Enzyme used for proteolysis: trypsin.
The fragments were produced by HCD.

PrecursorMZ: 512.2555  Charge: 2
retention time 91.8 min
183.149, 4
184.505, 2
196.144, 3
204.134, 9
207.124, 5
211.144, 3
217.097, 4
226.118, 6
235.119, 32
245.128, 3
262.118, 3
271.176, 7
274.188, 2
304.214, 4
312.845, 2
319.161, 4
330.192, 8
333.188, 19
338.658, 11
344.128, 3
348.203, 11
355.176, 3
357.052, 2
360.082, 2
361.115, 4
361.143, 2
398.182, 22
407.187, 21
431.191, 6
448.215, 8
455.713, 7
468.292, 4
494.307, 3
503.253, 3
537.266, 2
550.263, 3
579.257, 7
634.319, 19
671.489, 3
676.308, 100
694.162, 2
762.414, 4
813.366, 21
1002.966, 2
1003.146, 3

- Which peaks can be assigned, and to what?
  183.149 is a2, 207.124 is internal PH-CO, 211.144 is b2, 235.119 is internal PH, 330.192 is b3-H2O, 333.188 is y3, 338.658 is y6 2+, 344.128 is internal PMD, 348.203 is b3, 398.182 is y7-H2O 2+, 407.187 is y7 2+, 431.191 is y4-NH3, 448.215 is y4, 455.713 is y8 2+, 503.253 is precursor-H2O 2+, 579.257 is y5, 676.308 is y6, 813.366 is y7

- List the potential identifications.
  IPHPMDTGR (prob. 99%)

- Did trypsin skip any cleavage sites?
  No, none.

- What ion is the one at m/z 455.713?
  Assignment for m/z 455.713: y8 2+, i.e. the last 8 residues (PHPMDTGR), charge 2+.

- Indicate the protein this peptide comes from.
  Sulfur oxidation protein SoxZ (soxZ, Q8KDM8), residues 18 to 26.